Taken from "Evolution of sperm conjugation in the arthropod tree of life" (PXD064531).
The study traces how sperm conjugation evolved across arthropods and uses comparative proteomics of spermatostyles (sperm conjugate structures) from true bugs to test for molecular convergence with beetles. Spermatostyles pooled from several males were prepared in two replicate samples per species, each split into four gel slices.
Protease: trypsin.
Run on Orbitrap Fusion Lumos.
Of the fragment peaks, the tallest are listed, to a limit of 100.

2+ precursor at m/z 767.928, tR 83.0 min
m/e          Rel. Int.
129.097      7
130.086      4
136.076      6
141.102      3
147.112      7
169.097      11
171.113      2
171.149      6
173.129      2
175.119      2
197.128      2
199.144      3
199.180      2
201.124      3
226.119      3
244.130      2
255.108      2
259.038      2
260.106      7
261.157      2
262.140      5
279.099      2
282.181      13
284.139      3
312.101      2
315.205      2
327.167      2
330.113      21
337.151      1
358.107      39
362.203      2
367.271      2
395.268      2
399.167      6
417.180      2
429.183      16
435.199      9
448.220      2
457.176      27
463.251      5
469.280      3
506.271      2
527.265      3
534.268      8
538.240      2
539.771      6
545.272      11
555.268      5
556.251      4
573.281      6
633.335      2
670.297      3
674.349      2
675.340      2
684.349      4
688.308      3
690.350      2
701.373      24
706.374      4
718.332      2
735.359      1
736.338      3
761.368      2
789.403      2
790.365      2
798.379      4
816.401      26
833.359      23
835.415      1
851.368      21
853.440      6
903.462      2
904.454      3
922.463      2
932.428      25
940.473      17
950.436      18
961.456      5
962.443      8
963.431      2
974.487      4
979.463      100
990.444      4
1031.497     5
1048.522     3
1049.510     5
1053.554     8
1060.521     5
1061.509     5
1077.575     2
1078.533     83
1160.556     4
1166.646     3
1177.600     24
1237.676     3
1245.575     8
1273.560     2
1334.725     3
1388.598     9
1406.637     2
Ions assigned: 147.112 (y1), 261.157 (y2), 362.203 (y3), 463.251 (y4), 706.374 (y7), 853.440 (y8), 940.473 (y9), 1053.554 (y10), 1166.646 (y11), 1237.676 (y12), 1334.725 (y13), 201.124 (b2), 130.086 (y1-NH3), 244.130 (y2-NH3), 922.463 (y9-H2O), 173.129 (a2)
Rank 1: VTPALISFGSVTTNK [good]
PTMs: none
Molecular formula: C69H115N17O22
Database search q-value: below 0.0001